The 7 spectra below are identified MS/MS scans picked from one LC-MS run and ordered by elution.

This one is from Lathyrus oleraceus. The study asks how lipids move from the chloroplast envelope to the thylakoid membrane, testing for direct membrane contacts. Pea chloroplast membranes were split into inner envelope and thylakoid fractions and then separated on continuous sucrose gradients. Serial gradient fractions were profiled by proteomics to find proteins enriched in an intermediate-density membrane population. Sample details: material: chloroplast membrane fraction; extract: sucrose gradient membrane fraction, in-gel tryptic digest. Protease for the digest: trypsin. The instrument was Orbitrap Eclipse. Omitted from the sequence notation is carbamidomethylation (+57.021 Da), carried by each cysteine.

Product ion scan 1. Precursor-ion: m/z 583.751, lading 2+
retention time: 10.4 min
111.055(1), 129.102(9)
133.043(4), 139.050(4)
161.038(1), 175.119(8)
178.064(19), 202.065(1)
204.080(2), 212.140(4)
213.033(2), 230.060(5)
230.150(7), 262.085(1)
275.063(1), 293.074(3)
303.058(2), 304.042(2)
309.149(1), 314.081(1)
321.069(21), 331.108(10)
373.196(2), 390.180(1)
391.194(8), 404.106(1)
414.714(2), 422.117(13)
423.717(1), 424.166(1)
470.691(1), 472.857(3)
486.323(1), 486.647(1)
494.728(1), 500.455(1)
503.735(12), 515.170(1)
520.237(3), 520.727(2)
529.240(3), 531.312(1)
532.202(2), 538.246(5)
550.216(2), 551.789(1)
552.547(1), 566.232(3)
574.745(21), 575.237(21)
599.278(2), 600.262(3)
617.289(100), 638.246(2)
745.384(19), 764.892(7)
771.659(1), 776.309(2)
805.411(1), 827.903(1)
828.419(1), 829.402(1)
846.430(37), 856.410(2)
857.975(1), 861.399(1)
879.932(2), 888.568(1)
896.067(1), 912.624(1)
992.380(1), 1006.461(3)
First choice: CCTKPESER
Estimated confidence: 99%
Monoisotopic mass: 1165.4856 Da | Matched intensity: 75% | Neutral mass: 1165.487 Da
What each peak is:
m/z 133.043: a1
m/z 175.119: y1
m/z 212.140: TK-H2O internal
m/z 230.150: TK internal
m/z 262.085: CT internal
m/z 293.074: a2
m/z 303.058: b2-H2O
m/z 309.149: y5 2+
m/z 321.069: b2
m/z 373.196: y6 2+
m/z 390.180: CTK internal
m/z 391.194: y3
m/z 404.106: b3-H2O
m/z 414.714: y7-H2O 2+
m/z 422.117: b3
m/z 423.717: y7 2+
m/z 494.728: y8-H2O 2+
m/z 503.735: y8 2+
m/z 520.237: y4
m/z 532.202: b4-H2O
m/z 550.216: b4
m/z 574.745: prec-H2O 2+
m/z 575.237: prec-NH3 2+
m/z 599.278: y5-H2O
m/z 600.262: y5-NH3
m/z 617.289: y5
m/z 745.384: y6
m/z 776.309: b6
m/z 828.419: y7-H2O
m/z 829.402: y7-NH3
m/z 846.430: y7
m/z 992.380: b8
m/z 1006.461: y8

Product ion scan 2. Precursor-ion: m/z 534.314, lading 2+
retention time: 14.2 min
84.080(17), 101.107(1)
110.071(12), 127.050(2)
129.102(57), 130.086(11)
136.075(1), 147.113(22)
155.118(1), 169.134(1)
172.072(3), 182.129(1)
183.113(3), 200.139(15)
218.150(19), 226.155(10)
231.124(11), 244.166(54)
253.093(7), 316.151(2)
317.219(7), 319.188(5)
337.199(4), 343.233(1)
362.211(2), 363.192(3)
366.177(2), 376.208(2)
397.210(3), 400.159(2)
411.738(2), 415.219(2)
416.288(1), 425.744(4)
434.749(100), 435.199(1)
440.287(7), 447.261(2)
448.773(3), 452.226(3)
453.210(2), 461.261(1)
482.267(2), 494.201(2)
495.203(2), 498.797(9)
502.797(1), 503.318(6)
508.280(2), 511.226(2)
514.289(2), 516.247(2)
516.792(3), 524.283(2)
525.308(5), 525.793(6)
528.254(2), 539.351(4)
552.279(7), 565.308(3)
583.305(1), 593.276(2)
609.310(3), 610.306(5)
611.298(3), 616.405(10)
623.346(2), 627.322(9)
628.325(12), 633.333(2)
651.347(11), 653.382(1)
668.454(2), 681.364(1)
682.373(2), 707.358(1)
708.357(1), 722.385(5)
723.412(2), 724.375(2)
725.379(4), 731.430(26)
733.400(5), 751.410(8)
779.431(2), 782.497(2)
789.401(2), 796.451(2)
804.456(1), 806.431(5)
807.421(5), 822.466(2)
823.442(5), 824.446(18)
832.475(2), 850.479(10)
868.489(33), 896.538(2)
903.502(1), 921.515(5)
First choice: AKHDLSVVAK
Estimated confidence: 99%
Monoisotopic mass: 1066.6135 Da | Matched intensity: 62% | Neutral mass: 1066.613 Da
What each peak is:
m/z 84.080: K-NH3 immonium
m/z 101.107: K immonium
m/z 110.071: H immonium
m/z 129.102: y1-H2O
m/z 130.086: y1-NH3
m/z 147.113: y1
m/z 182.129: b2-H2O
m/z 183.113: b2-NH3
m/z 200.139: b2
m/z 218.150: y2
m/z 253.093: HD internal
m/z 316.151: DLS internal
m/z 317.219: y3
m/z 319.188: b3-H2O
m/z 337.199: b3
m/z 366.177: HDL internal
m/z 376.208: b7 2+
m/z 415.219: DLSV internal
m/z 416.288: y4
m/z 425.744: b8 2+
m/z 434.749: y8 2+
m/z 435.199: b4-NH3
m/z 452.226: b4
m/z 453.210: HDLS internal
m/z 461.261: b9 2+
m/z 498.797: y9 2+
m/z 503.318: y5
m/z 525.308: prec-H2O 2+
m/z 565.308: b5
m/z 616.405: y6
m/z 723.412: a7
m/z 731.430: y7
m/z 733.400: b7-H2O
m/z 751.410: b7
m/z 832.475: b8-H2O
m/z 850.479: b8
m/z 868.489: y8
m/z 903.502: b9-H2O
m/z 921.515: b9
Probable second peptide in the scan: GNNNKVPVPK (2+), giving b2 172.072, y2 244.166, y3 343.233, b4 400.159, y4 440.287, b5 528.254, b6 627.322, b7 724.375, b8 823.442

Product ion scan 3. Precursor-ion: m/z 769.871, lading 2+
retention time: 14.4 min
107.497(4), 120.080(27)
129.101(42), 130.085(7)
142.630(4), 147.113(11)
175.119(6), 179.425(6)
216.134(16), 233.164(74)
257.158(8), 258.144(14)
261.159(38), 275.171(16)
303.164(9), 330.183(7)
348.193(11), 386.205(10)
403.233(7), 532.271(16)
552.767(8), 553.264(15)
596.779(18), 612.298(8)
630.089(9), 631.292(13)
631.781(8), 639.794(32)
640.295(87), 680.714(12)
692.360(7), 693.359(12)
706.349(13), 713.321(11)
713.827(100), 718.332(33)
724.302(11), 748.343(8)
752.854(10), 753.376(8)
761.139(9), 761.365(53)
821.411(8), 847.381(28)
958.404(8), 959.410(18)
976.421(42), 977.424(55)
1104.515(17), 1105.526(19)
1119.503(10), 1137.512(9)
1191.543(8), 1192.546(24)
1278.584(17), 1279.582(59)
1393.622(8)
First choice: IFSSKEEGEEQQK
Estimated confidence: 99%
Monoisotopic mass: 1537.7260 Da | Matched intensity: 56% | Neutral mass: 1537.727 Da
What each peak is:
m/z 120.080: F immonium
m/z 129.101: y1-H2O
m/z 130.085: y1-NH3
m/z 147.113: y1
m/z 216.134: SK internal
m/z 233.164: a2
m/z 257.158: y2-H2O
m/z 258.144: y2-NH3
m/z 261.159: b2
m/z 275.171: y2
m/z 303.164: SSK internal
m/z 330.183: b3-H2O
m/z 348.193: b3
m/z 386.205: y3-NH3
m/z 403.233: y3
m/z 532.271: y4
m/z 552.767: y9 2+
m/z 631.292: y11-NH3 2+
m/z 639.794: y11 2+
m/z 692.360: b6
m/z 713.321: y12 2+
m/z 718.332: y6
m/z 761.365: prec-NH3 2+
m/z 821.411: b7
m/z 847.381: y7
m/z 958.404: y8-H2O
m/z 959.410: y8-NH3
m/z 976.421: y8
m/z 1104.515: y9
m/z 1105.526: y9 13C
m/z 1119.503: b10-NH3
m/z 1191.543: y10
m/z 1278.584: y11

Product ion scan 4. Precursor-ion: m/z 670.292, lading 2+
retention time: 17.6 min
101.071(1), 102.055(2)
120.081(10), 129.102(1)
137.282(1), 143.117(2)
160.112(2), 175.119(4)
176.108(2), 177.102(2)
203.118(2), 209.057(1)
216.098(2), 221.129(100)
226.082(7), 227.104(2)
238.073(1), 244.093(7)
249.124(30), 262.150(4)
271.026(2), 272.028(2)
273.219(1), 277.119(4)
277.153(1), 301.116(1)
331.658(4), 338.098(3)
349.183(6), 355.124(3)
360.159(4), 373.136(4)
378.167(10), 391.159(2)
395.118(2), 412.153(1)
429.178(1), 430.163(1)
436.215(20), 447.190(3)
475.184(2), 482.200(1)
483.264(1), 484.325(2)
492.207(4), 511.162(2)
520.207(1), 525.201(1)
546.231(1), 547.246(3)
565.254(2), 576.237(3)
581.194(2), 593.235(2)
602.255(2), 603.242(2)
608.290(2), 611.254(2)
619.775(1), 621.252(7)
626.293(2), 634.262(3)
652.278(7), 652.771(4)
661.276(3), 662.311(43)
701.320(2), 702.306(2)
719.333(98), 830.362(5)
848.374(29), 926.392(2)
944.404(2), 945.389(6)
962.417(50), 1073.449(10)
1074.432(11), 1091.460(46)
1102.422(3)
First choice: TFENEGPESSSR
Estimated confidence: 99%
Monoisotopic mass: 1338.5688 Da | Matched intensity: 87% | Neutral mass: 1338.569 Da
What each peak is:
m/z 102.055: E immonium
m/z 120.081: F immonium
m/z 175.119: y1
m/z 216.098: EN-CO internal
m/z 221.129: a2
m/z 226.082: EN-H2O internal
m/z 227.104: PE internal
m/z 244.093: EN internal
m/z 249.124: b2
m/z 262.150: y2
m/z 277.119: FE internal
m/z 301.116: NEG internal
m/z 331.658: y6 2+
m/z 349.183: y3
m/z 355.124: ENE-H2O internal
m/z 360.159: b3-H2O
m/z 373.136: ENE internal
m/z 378.167: b3
m/z 391.159: FEN internal
m/z 436.215: y4
m/z 475.184: b4-NH3
m/z 492.207: b4
m/z 520.207: FENE internal
m/z 546.231: y10 2+
m/z 547.246: y5-H2O
m/z 565.254: y5
m/z 603.242: b5-H2O
m/z 611.254: y11-NH3 2+
m/z 621.252: b5
m/z 662.311: y6
m/z 701.320: y7-H2O
m/z 702.306: y7-NH3
m/z 719.333: y7
m/z 830.362: y8-H2O
m/z 848.374: y8
m/z 944.404: y9-H2O
m/z 945.389: y9-NH3
m/z 962.417: y9
m/z 1073.449: y10-H2O
m/z 1074.432: y10-NH3
m/z 1091.460: y10

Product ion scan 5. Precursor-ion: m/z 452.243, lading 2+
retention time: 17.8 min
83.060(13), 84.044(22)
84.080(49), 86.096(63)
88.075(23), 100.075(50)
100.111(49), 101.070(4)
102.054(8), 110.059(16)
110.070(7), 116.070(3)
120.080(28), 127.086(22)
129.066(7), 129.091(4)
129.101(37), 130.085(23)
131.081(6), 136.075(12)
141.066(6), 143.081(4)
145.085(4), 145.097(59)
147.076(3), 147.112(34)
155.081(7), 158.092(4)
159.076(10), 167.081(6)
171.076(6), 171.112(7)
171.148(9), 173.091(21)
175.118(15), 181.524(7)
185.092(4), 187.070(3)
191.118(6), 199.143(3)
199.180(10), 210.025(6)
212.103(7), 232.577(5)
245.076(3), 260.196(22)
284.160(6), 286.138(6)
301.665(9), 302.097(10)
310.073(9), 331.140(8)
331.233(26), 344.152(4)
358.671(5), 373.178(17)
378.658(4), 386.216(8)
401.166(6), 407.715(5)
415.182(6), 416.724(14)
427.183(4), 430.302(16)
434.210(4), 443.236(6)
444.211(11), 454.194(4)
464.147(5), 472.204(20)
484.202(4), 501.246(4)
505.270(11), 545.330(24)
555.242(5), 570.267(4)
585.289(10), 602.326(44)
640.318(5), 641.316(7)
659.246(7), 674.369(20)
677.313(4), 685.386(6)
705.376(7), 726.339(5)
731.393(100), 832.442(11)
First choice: ATGEDVAIK
Estimated confidence: 99%
Monoisotopic mass: 902.4709 Da | Matched intensity: 50% | Neutral mass: 902.471 Da
What each peak is:
m/z 84.044: E-H2O immonium
m/z 84.080: K-NH3 immonium
m/z 86.096: L/I immonium
m/z 102.054: E immonium
m/z 129.101: y1-H2O
m/z 130.085: y1-NH3
m/z 145.097: a2
m/z 147.112: y1
m/z 155.081: b2-H2O
m/z 173.091: b2
m/z 212.103: b3-H2O
m/z 260.196: y2
m/z 286.138: DVA internal
m/z 302.097: GED internal
m/z 331.233: y3
m/z 401.166: GEDV internal
m/z 407.715: y8-H2O 2+
m/z 415.182: EDVA internal
m/z 416.724: y8 2+
m/z 430.302: y4
m/z 443.236: prec-H2O 2+
m/z 545.330: y5
m/z 555.242: b6-H2O
m/z 674.369: y6
m/z 731.393: y7
m/z 832.442: y8

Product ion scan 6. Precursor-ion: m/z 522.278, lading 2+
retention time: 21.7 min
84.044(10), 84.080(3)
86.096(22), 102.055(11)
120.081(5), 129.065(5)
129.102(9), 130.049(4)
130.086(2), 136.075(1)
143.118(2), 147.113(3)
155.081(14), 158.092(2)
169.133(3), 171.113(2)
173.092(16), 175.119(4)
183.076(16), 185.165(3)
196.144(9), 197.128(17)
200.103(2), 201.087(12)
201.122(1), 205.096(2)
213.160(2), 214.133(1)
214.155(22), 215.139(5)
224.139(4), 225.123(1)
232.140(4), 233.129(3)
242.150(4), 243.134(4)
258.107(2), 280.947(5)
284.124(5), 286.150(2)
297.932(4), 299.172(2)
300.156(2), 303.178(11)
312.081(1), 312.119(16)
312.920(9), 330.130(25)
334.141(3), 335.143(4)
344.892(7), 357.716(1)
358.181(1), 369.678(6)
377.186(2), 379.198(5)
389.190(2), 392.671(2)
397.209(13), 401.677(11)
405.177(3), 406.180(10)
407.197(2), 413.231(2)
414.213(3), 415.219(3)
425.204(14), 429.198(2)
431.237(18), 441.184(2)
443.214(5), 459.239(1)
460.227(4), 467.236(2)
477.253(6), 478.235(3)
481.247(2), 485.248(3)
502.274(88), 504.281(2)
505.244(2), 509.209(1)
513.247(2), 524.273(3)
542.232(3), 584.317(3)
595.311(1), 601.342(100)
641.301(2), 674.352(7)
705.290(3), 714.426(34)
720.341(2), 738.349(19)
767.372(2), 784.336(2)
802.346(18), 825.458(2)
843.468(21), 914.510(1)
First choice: EAEIVAQAGR
Estimated confidence: 99%
Monoisotopic mass: 1042.5407 Da | Matched intensity: 62% | Neutral mass: 1042.541 Da
What each peak is:
m/z 84.044: E-H2O immonium
m/z 86.096: L/I immonium
m/z 102.055: a1
m/z 129.065: AG internal
m/z 143.118: VA-CO internal
m/z 158.092: y1-NH3
m/z 171.113: VA internal
m/z 173.092: a2
m/z 175.119: y1
m/z 183.076: b2-H2O
m/z 185.165: IV-CO internal
m/z 200.103: AQ internal
m/z 201.087: b2
m/z 213.160: IV internal
m/z 215.139: EI-CO internal
m/z 225.123: EI-H2O internal
m/z 232.140: y2
m/z 243.134: EI internal
m/z 286.150: y3-NH3
m/z 299.172: VAQ internal
m/z 303.178: y3
m/z 312.119: b3-H2O
m/z 330.130: b3
m/z 357.716: y7 2+
m/z 413.231: y8-H2O 2+
m/z 414.213: y4-NH3
m/z 415.219: a4
m/z 425.204: b4-H2O
m/z 431.237: y4
m/z 443.214: b4
m/z 485.248: y5-NH3
m/z 502.274: y5
m/z 524.273: b5-H2O
m/z 584.317: y6-NH3
m/z 595.311: b6-H2O
m/z 601.342: y6
m/z 714.426: y7
m/z 825.458: y8-H2O
m/z 843.468: y8
m/z 914.510: y9

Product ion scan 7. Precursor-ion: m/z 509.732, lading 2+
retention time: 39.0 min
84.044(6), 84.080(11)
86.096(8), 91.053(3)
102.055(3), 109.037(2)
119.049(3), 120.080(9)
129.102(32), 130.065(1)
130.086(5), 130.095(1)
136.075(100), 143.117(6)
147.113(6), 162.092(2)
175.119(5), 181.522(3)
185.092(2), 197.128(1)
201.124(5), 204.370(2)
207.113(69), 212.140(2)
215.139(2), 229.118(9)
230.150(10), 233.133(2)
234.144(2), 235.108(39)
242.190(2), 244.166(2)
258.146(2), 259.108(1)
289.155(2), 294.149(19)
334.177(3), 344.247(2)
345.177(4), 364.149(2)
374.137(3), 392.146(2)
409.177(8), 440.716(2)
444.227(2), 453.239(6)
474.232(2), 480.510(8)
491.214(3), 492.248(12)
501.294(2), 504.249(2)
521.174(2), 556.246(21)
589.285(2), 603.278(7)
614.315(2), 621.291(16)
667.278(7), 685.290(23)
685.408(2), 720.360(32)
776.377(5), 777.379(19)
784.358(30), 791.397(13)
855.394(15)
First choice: YAVEFDM[Oxidation]K
Estimated confidence: 99%
Monoisotopic mass: 1017.4477 Da | Matched intensity: 81% | Neutral mass: 1017.449 Da
What each peak is:
m/z 84.044: E-H2O immonium
m/z 84.080: K-NH3 immonium
m/z 102.055: E immonium
m/z 120.080: F immonium
m/z 129.102: y1-H2O
m/z 130.086: y1-NH3
m/z 136.075: Y immonium
m/z 147.113: y1
m/z 201.124: VE-CO internal
m/z 207.113: a2
m/z 229.118: VE internal
m/z 230.150: y2-CH4SO
m/z 235.108: b2
m/z 294.149: y2
m/z 334.177: b3
m/z 345.177: y3-CH4SO
m/z 392.146: y3-NH3
m/z 409.177: y3
m/z 491.214: VEFD internal
m/z 492.248: y4-CH4SO
m/z 556.246: y4
m/z 621.291: y5-CH4SO
m/z 667.278: y5-H2O
m/z 685.290: y5
m/z 720.360: y6-CH4SO
m/z 784.358: y6
m/z 791.397: y7-CH4SO
m/z 855.394: y7